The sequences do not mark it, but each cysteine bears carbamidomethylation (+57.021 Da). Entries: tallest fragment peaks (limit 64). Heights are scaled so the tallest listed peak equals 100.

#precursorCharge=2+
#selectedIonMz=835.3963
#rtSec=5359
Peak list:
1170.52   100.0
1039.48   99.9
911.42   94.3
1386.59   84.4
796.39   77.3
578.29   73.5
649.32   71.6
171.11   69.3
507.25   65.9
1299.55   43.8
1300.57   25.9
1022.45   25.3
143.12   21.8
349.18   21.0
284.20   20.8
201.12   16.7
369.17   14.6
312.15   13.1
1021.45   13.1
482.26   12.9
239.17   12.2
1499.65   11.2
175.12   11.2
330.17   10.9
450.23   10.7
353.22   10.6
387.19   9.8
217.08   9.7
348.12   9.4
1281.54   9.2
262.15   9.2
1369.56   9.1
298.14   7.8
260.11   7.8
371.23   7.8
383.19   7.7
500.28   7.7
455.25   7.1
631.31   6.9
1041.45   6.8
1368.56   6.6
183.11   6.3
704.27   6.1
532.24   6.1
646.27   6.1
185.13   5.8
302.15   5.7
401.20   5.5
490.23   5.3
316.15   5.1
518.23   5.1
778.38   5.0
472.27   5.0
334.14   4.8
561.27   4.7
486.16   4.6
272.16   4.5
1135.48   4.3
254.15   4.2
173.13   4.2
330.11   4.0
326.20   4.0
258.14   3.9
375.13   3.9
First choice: VALSEMQDFAAGTSSR
Reliability: 99%
Modifications: none; Chemical formula: C69H112N20O26S; Organism: Bacillus atrophaeus; Stretches of unproven order: V1-A2
Ion assignments: 143.12 a2, 171.11 b2, 173.13 int LS-CO, 175.12 y1, 183.11 int LS-H2O, 185.13 int AL, 201.12 int LS, 217.08 int SE, 254.15 int ALS-H2O, 260.11 int MQ, 262.15 y2, 272.16 int ALS, 284.20 b3, 312.15 int LSE-H2O, 330.11 int SEM-H2O, 330.17 int LSE, 334.14 int DFA, 348.12 int SEM, 349.18 y3, 353.22 b4-H2O, 371.23 b4, 375.13 int MQD, 401.20 int ALSE, 450.23 y4, 472.27 a5, 482.26 b5-H2O, 490.23 y5-NH3, 500.28 b5, 507.25 y5, 578.29 y6, 631.31 b6, 649.32 y7, 778.38 y8-H2O, 796.39 y8, 911.42 y9, 1021.45 b9, 1022.45 y10-NH3, 1039.48 y10, 1170.52 y11, 1281.54 y12-H2O, 1299.55 y12, 1369.56 y13-NH3, 1386.59 y13

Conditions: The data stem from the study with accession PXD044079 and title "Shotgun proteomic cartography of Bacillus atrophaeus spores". The sample was taken from Bacillus atrophaeus ATCC 9372. Sample details: strain: ATCC 9372; material: spores; extract: SDS-PAGE single band, trypsin digest. The proteins were cleaved with trypsin. Which instrument? Q Exactive HF.